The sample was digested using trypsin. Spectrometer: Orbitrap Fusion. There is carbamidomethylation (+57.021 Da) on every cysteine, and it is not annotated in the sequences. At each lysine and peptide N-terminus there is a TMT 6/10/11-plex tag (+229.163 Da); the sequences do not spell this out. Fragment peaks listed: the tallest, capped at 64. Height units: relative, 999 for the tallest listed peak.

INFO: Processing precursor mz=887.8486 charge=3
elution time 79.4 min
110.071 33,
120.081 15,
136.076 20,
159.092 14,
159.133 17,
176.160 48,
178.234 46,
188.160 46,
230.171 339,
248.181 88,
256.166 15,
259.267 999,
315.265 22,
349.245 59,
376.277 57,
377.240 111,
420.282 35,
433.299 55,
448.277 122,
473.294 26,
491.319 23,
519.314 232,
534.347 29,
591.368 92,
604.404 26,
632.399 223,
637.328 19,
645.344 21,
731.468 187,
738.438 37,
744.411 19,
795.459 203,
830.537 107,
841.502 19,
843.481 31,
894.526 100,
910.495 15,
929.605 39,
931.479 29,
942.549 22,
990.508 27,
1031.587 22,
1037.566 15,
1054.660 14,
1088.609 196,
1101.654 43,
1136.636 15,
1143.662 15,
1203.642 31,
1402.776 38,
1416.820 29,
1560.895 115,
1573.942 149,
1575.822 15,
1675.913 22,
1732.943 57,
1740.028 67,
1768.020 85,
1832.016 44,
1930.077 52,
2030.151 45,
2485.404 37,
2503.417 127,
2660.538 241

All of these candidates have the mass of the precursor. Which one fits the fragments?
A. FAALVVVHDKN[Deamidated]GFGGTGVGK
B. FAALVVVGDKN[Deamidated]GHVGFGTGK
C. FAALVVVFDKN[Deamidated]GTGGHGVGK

B = FAALVVVGDKN[Deamidated]GHVGFGTGK. Count the b and y ions that match: 12 for A, 25 for B and 12 for C.

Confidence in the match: confident, 99%
Fragment matches: 376.277 [y1+], 433.299 [y2+], 534.347 [y3+], 591.368 [y4+], 738.438 [y5+], 795.459 [y6+], 894.526 [y7+], 1031.587 [y8+], 1088.609 [y9+], 1203.642 [y10+], 1560.895 [y11+], 1675.913 [y12+], 1732.943 [y13+], 1832.016 [y14+], 2030.151 [y16+], 377.240 [b1+], 448.277 [b2+], 519.314 [b3+], 632.399 [b4+], 731.468 [b5+], 830.537 [b6+], 929.605 [b7+], 1101.654 [b9+], 1573.942 [b11+], 1768.020 [b13+], 349.245 [a1+], 420.282 [a2+], 491.319 [a3+], 604.404 [a4+], 1740.028 [a13+], 256.166 [int(AAL)], 473.294 [int(DK)], 645.344 [int(GDKN[Deamidated])], 110.071 [imm(H)], 120.081 [imm(F)], 230.171 [whole tag]